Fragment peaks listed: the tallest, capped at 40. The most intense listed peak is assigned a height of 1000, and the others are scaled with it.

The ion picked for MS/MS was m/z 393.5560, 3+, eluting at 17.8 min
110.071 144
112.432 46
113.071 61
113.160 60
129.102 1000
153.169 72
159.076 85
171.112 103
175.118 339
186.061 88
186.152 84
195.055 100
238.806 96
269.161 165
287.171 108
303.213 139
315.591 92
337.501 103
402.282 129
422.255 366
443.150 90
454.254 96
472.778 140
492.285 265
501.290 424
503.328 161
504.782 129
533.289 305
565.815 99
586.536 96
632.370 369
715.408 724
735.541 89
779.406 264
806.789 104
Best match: IGTKM[Oxidation]ETVKR [0.99]
Molecular formula: C49H91N15O16S
Calculated monoisotopic mass: 1177.6489 Da
Mass error: -2.3 ppm
Share of listed intensity explained: 59%
Bond coverage: 9 of 9
Protein match: BatB-like protein (Fjoh_0720, A5FM12)
Protein positions: 77-86
Taxon: Flavobacterium johnsoniae
Observed mass: 1177.646 Da
Order not fixed by the main ion series: none
Ion assignments: 171.11: b2; 175.12: y1; 269.16: GTK-H2O internal; 287.17: GTK internal; 303.21: y2; 402.28: y3; 422.26: y7-CH4SO++; 454.25: y7++; 472.78: y8-CH4SO++; 501.29: y9-CH4SO++; 503.33: y4; 504.78: y8++; 533.29: y9++; 632.37: y5; 715.41: y6-CH4SO; 779.41: y6

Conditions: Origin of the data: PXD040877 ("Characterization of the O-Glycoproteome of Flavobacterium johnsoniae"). Taxonomy: Flavobacterium johnsoniae UW101. Proteolytic enzyme: trypsin. Instrument = Orbitrap Fusion Lumos.